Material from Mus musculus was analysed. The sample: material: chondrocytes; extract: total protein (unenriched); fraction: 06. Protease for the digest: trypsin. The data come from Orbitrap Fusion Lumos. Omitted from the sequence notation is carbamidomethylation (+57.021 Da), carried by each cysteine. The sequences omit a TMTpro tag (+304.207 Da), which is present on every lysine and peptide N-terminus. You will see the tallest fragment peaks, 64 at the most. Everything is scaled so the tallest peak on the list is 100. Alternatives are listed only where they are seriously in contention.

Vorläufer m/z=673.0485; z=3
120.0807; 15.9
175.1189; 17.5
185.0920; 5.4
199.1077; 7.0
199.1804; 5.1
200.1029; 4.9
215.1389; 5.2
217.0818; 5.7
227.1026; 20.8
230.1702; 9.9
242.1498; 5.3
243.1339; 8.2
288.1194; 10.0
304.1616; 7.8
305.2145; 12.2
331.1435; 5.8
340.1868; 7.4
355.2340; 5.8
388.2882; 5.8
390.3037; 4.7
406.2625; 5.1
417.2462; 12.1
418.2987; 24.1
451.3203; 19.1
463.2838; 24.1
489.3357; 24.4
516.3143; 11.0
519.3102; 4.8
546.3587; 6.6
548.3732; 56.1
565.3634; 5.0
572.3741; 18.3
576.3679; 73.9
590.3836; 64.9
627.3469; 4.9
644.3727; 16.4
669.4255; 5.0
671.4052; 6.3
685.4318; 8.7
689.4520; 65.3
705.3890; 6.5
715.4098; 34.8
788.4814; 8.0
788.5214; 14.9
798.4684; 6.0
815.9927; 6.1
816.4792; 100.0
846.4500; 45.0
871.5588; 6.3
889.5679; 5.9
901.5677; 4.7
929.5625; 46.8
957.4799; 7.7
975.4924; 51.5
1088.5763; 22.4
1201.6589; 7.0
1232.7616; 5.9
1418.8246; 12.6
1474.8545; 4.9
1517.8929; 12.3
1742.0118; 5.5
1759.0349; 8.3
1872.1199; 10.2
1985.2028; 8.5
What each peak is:
mz,ion
175.1189,y1 +R
304.1616,y2 +E
417.2462,y3 +L
516.3143,y4 +V
644.3727,y5 +Q
715.4098,y6 +A
846.4500,y7 +M
975.4924,y8 +E
1088.5763,y9 +L
1201.6589,y10 +L
418.2987,b1 +L
489.3357,b2 +A
590.3836,b3 +T
816.4792,b5 +PE
929.5625,b6 +L
627.3469,y5-NH3
957.4799,y8-H2O
572.3741,b3-H2O
669.4255,b4-H2O
798.4684,b5-H2O
390.3037,a1
788.4814,a5
901.5677,a6
199.1077,internal TP
200.1029,internal AQ
215.1389,internal EL-CO
227.1026,internal PE
243.1339,internal EL
331.1435,internal MAQ
340.1868,internal PEL
305.2145,whole tag
Best hit: LATPELLEMAQVLER
Confidence: confident, 99%
Lower-ranked matches: none in contention
Mods: only the fixed ones
Chemical formula: C83[13C]7H154N20[15N]2O27S
Calculated monoisotopic mass: 2016.1250 Da
Error: -0.7 ppm
Matched intensity: 58%
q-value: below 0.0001
Precursor neutral mass: 2016.124 Da
Residues the ladder does not order: P4-E5